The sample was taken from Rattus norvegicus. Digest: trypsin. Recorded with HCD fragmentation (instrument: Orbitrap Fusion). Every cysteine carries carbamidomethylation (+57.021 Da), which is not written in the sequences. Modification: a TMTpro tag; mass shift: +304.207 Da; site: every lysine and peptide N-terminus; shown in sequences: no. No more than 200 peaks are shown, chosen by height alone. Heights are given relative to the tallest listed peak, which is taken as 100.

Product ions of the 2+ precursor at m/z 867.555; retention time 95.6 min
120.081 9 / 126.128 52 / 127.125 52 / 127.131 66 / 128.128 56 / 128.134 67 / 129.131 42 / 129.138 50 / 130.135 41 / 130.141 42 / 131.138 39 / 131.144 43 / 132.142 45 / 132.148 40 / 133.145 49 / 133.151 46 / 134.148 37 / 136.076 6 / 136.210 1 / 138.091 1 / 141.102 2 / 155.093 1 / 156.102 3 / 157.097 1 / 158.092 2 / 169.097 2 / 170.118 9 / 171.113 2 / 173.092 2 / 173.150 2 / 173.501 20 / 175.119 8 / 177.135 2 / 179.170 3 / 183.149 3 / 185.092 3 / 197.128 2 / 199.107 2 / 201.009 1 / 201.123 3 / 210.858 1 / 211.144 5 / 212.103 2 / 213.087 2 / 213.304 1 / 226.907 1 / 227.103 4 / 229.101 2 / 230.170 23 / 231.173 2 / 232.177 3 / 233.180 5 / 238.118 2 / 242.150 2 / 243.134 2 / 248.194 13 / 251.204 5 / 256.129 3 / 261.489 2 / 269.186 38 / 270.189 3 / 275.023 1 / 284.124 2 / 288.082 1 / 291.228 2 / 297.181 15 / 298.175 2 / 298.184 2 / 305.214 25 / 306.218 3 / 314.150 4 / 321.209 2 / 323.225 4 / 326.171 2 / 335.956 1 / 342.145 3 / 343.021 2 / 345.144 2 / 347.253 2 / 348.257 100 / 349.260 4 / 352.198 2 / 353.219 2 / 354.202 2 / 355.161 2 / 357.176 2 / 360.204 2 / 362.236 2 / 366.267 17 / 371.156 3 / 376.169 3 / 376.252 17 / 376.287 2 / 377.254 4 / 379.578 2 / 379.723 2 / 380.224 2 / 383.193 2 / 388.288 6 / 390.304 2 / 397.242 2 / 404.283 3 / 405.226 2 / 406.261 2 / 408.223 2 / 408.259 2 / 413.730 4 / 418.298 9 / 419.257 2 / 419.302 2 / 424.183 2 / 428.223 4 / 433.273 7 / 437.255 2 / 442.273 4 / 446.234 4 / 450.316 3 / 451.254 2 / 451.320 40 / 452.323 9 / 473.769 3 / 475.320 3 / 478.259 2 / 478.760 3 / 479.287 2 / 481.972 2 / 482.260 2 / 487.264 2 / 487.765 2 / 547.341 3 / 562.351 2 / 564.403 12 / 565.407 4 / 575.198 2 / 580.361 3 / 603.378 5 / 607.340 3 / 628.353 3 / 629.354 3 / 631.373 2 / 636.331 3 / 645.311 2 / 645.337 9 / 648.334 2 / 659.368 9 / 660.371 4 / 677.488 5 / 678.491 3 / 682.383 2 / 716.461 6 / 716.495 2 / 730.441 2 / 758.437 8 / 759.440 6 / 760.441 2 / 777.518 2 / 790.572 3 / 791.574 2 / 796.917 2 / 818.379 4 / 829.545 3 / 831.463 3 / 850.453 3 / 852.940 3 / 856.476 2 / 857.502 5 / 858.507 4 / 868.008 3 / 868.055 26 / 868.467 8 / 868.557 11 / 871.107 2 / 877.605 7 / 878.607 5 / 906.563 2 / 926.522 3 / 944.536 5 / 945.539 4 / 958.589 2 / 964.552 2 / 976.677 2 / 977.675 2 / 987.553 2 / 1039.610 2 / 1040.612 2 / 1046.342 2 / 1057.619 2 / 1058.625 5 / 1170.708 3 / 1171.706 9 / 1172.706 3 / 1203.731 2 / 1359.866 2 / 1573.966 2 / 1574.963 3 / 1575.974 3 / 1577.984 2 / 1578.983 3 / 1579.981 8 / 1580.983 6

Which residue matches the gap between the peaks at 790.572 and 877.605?
It works out to 87.033, which fits serine (S) (residue mass 87.032).

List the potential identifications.
AGPEVVSLLLK
Conf.: 0.99

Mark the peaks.
126.128 → reporter
127.125 → reporter
127.131 → reporter
128.128 → reporter
128.134 → reporter
129.131 → reporter
129.138 → reporter
130.135 → reporter
130.141 → reporter
131.138 → reporter
131.144 → reporter
132.142 → reporter
132.148 → reporter
133.145 → reporter
133.151 → reporter
134.148 → reporter
284.124 → internal-GPE
305.214 → tag ion
306.218 → tag ion M+1
326.171 → internal-PEV
348.257 → a1
349.260 → a1 M+1
376.252 → b1
377.254 → b1 M+1
383.193 → internal-GPEV
433.273 → b2
451.320 → y1
452.323 → y1 M+1
564.403 → y2
565.407 → y2 M+1
631.373 → a4
659.368 → b4
660.371 → b4 M+1
677.488 → y3
678.491 → y3 M+1
730.441 → a5
758.437 → b5
759.440 → b5 M+1
760.441 → b5 M+2
790.572 → y4
791.574 → y4 M+1
857.502 → b6
858.507 → b6 M+1
877.605 → y5
878.607 → y5 M+1
926.522 → b7-H2O
944.536 → b7
945.539 → b7 M+1
976.677 → y6
977.675 → y6 M+1
1039.610 → b8-H2O
1057.619 → b8
1170.708 → b9

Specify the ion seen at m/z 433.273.
At m/z 433.273: b2, corresponding to the first 2 residues (AG), charge 1+.

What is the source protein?
Ankyrin repeat domain 34B (Ankrd34b, D3ZKP1), residues 96 to 106.

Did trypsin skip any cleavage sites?
Count: 0.